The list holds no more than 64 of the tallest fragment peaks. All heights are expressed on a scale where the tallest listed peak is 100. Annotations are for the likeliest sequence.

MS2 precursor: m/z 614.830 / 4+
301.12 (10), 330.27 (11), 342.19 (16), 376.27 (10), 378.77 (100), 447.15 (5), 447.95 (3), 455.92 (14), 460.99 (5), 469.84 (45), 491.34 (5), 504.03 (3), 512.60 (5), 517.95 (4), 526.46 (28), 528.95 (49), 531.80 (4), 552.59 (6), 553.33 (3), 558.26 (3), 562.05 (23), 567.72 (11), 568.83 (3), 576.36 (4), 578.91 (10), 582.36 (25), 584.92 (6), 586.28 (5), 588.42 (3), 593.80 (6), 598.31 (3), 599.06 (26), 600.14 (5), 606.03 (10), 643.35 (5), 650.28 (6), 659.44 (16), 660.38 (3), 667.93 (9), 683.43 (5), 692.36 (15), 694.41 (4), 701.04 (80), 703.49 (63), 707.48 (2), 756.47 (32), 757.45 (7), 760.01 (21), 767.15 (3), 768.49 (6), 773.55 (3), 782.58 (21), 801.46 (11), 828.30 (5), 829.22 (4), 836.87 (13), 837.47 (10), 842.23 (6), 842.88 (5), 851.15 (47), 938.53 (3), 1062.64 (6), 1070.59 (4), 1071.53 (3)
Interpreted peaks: {"y1 +K[+229.1629]": 376.27, "y2 +D": 491.34, "y4 +PA": 659.44, "y4++": 330.27, "y5 +P": 756.47, "y5++": 378.77, "y7++ +YH": 528.95, "y8++ +D": 586.28, "y9++ +Y": 667.93, "y10++ +A": 703.49, "y11++ +I": 760.01, "y17++": 1070.59, "b6": 801.46, "b7 +H": 938.53, "b7++": 469.84, "b8++ +I": 526.46, "b9++ +A": 562.05, "b10++ +Y": 643.35, "b11++ +D": 701.04, "b12++ +Y": 782.58, "b13++ +H": 851.15, "b13+++": 567.72, "b11-NH3++ or b11-H2O++": 692.36, "y4 iso1": 660.38, "y5 iso1": 757.45}
Leading candidate: [+229.1629]-SLLSGNHIAYDYHPPADK[+229.1629]
Assignment confidence: confident
Modified residues: a TMT 6/10/11-plex tag on the N-terminus and a TMT 6/10/11-plex tag on K18
Molecular formula: C106[13C]8H172N26[15N]2O32
Theoretical neutral mass: 2455.2902 Da
Bond coverage: 12 of 17
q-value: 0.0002
Source protein: Histone-lysine N-methyltransferase SETDB1 (SETDB1, Q15047)
Location: 240-257
Species: Homo sapiens
Precursor neutral mass: 2455.291 Da
Residues the ladder does not order: L2-N6, P15-A16

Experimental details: Sample organism: Homo sapiens. Recorded for this sample: run type: fraction series; strain: Jurkat; material: cells; health: T-cell acute lymphoblastic leukemia cell line; time: 4 hours; tmt channels: vehicle (DMSO) x3, ALV1 1 µM, ALV2 1 µM; fraction: 7. Cleaved with trypsin. For these measurements the instrument was Orbitrap Fusion Lumos and fragmentation was done by CID. Fragments were measured at unit resolution, so match them within 0.5 m/z.